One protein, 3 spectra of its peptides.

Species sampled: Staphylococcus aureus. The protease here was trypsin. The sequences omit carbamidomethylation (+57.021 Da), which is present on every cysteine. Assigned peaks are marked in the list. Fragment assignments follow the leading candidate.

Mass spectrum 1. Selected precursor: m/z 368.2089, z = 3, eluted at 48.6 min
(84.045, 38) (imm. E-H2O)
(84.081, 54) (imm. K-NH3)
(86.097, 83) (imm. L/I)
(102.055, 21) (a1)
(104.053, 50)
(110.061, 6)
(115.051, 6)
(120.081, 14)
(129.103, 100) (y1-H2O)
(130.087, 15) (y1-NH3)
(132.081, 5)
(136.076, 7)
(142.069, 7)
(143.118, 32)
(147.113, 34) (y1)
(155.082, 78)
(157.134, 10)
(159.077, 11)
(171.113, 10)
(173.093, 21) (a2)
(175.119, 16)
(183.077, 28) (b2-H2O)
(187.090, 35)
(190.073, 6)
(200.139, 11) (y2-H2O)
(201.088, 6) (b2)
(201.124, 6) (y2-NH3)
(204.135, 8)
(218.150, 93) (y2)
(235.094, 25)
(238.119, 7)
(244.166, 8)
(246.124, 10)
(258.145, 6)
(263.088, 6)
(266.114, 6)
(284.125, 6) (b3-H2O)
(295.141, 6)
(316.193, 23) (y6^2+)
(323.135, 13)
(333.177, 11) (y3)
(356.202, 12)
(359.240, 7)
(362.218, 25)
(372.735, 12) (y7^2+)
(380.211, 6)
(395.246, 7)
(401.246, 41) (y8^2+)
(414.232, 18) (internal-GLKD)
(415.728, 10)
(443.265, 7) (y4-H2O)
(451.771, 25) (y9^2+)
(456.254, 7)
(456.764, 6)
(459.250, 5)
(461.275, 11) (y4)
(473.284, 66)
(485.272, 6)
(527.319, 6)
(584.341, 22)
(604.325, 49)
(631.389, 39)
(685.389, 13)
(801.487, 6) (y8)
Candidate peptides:
* EATGLGLKDAK | 99%

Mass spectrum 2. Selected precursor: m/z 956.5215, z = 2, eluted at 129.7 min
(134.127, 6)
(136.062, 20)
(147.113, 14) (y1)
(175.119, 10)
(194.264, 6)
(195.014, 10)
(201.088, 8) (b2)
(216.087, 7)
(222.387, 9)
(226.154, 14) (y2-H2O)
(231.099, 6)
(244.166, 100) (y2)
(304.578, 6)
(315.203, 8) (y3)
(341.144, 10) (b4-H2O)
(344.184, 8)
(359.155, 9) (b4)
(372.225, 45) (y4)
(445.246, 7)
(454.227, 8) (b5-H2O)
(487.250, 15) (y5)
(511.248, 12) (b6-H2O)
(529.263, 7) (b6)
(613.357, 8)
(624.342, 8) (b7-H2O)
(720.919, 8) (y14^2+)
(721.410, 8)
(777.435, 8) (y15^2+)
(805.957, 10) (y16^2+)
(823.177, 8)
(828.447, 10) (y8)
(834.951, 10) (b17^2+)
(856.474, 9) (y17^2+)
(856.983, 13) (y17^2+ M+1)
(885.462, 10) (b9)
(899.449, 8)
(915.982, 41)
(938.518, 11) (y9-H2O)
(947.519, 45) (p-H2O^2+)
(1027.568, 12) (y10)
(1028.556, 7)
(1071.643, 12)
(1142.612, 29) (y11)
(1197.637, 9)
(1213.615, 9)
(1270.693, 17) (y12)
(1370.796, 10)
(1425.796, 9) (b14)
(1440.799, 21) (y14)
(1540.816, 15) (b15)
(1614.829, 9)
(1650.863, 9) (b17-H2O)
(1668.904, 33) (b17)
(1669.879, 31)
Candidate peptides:
* EATGLGLKDAKELVDGAPK | 99%

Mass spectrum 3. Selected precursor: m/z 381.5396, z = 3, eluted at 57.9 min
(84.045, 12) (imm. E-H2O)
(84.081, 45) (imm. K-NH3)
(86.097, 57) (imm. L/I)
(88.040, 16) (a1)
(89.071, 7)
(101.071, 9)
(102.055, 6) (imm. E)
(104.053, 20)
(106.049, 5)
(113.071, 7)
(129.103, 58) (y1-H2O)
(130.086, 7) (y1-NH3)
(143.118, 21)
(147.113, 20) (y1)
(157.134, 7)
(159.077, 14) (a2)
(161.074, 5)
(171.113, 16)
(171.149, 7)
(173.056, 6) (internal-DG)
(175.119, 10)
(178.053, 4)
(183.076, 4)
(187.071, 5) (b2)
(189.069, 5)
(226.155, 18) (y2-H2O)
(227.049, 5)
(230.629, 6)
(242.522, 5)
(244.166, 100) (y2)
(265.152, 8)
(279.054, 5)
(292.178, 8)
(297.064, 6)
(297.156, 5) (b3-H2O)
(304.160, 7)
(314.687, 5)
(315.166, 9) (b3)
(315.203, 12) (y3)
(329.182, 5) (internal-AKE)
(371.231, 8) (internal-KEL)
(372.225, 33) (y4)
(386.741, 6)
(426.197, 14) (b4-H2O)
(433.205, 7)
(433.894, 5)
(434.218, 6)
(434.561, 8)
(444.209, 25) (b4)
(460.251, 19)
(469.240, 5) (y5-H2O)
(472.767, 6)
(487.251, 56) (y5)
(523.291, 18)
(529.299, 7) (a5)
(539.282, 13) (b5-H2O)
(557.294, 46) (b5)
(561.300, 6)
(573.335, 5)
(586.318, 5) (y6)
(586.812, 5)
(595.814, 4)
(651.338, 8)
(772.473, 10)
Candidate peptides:
* DAKELVDGAPK | 99%

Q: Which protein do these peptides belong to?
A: Large ribosomal subunit protein bL12 (rplL, P66061).

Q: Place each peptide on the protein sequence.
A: EATGLGLKDAK (76-86), EATGLGLKDAKELVDGAPK (76-94), DAKELVDGAPK (84-94).

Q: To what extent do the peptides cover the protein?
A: Sequence coverage is 16% (19 of 122 residues).